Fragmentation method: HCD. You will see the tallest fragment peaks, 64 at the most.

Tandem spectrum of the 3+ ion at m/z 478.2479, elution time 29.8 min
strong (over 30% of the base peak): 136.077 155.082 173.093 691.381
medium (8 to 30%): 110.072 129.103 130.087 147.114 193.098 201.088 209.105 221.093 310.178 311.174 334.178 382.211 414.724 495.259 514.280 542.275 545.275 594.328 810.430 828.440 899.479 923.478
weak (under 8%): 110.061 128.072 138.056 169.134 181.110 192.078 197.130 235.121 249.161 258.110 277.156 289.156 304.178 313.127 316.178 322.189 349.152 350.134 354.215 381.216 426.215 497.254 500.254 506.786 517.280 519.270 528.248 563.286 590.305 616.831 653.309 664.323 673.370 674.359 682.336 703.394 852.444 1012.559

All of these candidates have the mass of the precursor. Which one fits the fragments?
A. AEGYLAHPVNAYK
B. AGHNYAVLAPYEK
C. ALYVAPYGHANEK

A (AEGYLAHPVNAYK).

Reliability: 99%
Fragment matches:
* 110.072 = H immonium
* 129.103 = y1-H2O
* 130.087 = y1-NH3
* 136.077 = Y immonium
* 147.114 = y1
* 169.134 = internal PV-CO
* 173.093 = a2
* 181.110 = internal AH-CO
* 193.098 = internal GY-CO
* 197.130 = internal PV
* 201.088 = b2
* 209.105 = internal AH
* 221.093 = internal GY
* 235.121 = internal HP
* 249.161 = internal YL-CO
* 258.110 = b3
* 277.156 = internal YL
* 289.156 = y5-NH3(2+)
* 310.178 = y2
* 311.174 = internal PVN
* 322.189 = internal LAH
* 334.178 = internal GYL
* 349.152 = internal NAY
* 350.134 = internal EGY
* 381.216 = y3
* 382.211 = internal PVNA
* 414.724 = y7(2+)
* 495.259 = y4
* 506.786 = y9(2+)
* 545.275 = internal PVNAY
* 594.328 = y5
* 616.831 = y11(2+)
* 674.359 = y6-NH3
* 691.381 = y6
* 828.440 = y7
* 899.479 = y8
* 1012.559 = y9